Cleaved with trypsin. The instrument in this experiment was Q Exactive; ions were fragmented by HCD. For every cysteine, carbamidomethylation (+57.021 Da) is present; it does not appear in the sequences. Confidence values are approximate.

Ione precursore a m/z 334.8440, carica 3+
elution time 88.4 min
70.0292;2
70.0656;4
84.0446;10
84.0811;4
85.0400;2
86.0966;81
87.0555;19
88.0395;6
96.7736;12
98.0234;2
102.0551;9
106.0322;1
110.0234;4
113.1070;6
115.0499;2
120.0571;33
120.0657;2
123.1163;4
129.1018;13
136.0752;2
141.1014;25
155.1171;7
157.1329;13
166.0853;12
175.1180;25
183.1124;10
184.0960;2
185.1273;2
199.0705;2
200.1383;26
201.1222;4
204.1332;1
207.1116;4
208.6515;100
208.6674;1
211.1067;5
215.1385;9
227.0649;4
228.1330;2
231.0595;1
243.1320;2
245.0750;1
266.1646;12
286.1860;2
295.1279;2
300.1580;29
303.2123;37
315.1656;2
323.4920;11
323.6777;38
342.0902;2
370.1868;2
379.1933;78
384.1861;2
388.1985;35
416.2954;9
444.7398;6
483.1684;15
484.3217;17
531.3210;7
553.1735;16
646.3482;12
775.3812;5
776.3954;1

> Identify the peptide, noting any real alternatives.
NLEDDLKR (99%)

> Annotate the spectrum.
imm. E-H2O (84.0446), imm. K-NH3 (84.0811), imm. L/I (86.0966), a1 (87.0555), imm. D (88.0395), imm. E (102.0551), y1 (175.1180), a2 (200.1383), y3++ (208.6515), b2-NH3 (211.1067), LE-CO internal (215.1385), ED-H2O internal (227.0649), b2 (228.1330), DD internal (231.0595), LE internal (243.1320), ED internal (245.0750), y4++ (266.1646), y2-NH3 (286.1860), y2 (303.2123), y5-NH3++ (315.1656), y5++ (323.6777), y6-H2O++ (379.1933), y6++ (388.1985), y3 (416.2954), y7++ (444.7398), y4 (531.3210), y5 (646.3482)

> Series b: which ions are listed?
b2.